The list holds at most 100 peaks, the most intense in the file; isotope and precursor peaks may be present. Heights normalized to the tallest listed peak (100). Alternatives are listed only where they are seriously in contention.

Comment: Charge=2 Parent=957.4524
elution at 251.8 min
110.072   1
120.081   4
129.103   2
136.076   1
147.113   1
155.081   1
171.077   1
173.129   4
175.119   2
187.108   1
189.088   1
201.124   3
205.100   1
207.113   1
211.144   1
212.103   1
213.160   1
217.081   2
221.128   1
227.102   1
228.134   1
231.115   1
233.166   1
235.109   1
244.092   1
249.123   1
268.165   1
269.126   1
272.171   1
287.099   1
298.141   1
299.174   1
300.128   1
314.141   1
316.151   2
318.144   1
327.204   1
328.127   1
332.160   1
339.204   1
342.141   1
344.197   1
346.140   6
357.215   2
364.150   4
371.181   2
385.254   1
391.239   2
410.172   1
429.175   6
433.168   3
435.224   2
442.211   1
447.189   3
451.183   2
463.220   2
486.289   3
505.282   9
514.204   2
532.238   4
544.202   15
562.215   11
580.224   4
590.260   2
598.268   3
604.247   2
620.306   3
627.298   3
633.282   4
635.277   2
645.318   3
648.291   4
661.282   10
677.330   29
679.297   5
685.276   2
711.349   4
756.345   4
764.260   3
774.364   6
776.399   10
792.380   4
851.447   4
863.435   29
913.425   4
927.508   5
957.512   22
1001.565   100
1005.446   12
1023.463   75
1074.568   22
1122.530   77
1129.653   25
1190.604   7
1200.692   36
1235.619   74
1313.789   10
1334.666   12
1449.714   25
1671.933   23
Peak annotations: 147.11: y1 +K | 391.24: y3 +ML | 505.28: y4 +N | 620.31: y5 +D | 677.33: y6 +G | 776.40: y7 +V | 863.44: y8 +S | 1023.46: y9 +C[Carbamidomethyl] | 1122.53: y10 +V | 1235.62: y11 +L | 1334.67: y12 +V | 1449.71: y13 +D | 217.08: b2 +ES | 364.15: b3 +F | 580.22: b5 +TD | 679.30: b6 +V | 792.38: b7 +L | 129.10: y1-18 | 1005.45: y9-18 | 346.14: b3-18 | 447.19: b4-18 | 562.22: b5-18 | 661.28: b6-18 | 774.36: b7-18 | 189.09: a2 | 187.11: int. SV | 207.11: int. SF-28 | 213.16: int. VL | 221.13: int. FT-28 | 231.12: int. FT-18 | 235.11: int. SF | 249.12: int. FT | 287.10: int. GDN | 298.14: int. TDV-18 | 316.15: int. TDV | 451.18: int. SFTD | 463.22: int. FTDV | 120.08: immonium F
Peptide candidates: {"ESFTDVLVC[Carbamidomethyl]SVGDNMLK": "99%"}
Modifications: carbamidomethylation on C9; Elemental formula: C81H132N20O29S2; Calculated monoisotopic mass: 1912.8911 Da; Precursor error: -0.4 ppm; Intensity explained: 54%; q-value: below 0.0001

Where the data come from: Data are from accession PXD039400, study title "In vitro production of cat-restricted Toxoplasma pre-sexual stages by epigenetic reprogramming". The study's record names Homo sapiens and Toxoplasma gondii RH. Recorded for this sample: strain: RH AP2XII-1 mAID / AP2XI-2 mAID; material: infected human foreskin fibroblast cells; genotype: AP2XII-1 and AP2XI-2 conditional double knockdown (auxin-inducible degron); treatment: indole-3-acetic acid (AP2 depletion); time: 48 h; medium: DMEM with 10% fetal bovine serum. Protein digestion was performed with trypsin. Instrument = Q Exactive HF.